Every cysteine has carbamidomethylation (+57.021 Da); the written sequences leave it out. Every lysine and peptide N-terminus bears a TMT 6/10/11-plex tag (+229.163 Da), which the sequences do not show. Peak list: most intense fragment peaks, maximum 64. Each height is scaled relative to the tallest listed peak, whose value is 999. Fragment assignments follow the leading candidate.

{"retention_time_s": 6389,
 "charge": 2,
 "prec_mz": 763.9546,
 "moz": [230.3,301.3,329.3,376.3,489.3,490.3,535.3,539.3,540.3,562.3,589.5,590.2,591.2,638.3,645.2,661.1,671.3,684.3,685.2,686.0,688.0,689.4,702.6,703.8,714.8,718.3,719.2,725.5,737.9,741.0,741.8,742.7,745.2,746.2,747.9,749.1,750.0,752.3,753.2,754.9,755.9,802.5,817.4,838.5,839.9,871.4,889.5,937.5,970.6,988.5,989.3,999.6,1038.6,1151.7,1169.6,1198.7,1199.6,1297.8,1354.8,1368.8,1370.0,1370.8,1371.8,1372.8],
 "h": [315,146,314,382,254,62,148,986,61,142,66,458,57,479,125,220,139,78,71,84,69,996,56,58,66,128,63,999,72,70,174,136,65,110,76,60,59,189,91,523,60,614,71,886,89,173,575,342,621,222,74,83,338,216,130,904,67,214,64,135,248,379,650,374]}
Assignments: 376.3 (y1) | 539.3 (y2) | 638.3 (y3) | 725.5 (y4) | 838.5 (y5) | 937.5 (y6) | 1038.6 (y7) | 1198.7 (y8) | 329.3 (b1) | 489.3 (b2) | 590.2 (b3) | 689.4 (b4) | 802.5 (b5) | 889.5 (b6) | 988.5 (b7) | 1151.7 (b8) | 671.3 (b4-H2O) | 970.6 (b7-H2O) | 301.3 (a1) | 562.3 (a3) | 754.9 (prec-H2O 2+) | 490.3 (b2 iso1) | 540.3 (y2 iso1) | 591.2 (b3 iso1) | 1199.6 (y8 iso1)
Putative peptide: VCTVLSVYK
Reliability: almost certain
Error: +0.2 ppm
Matched intensity: 67%
Backbone bonds with an ion: 8 of 8
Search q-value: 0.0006
From protein: Uncharacterized protein (PAPYR_6280, A0ABQ8UFH3)
Protein positions: 122-130
Taxon: Paratrimastix pyriformis
Precursor neutral mass: 1525.895 Da

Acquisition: The origin of the sample is Paratrimastix pyriformis. Conditions of this sample: material: cells; tmt channels: differential centrifugation subcellular fractions (LOPIT). Proteins were subjected to digestion with trypsin. Fragment spectra were generated by CID and measured on Orbitrap Fusion. Fragment m/z values are accurate only to about 0.5.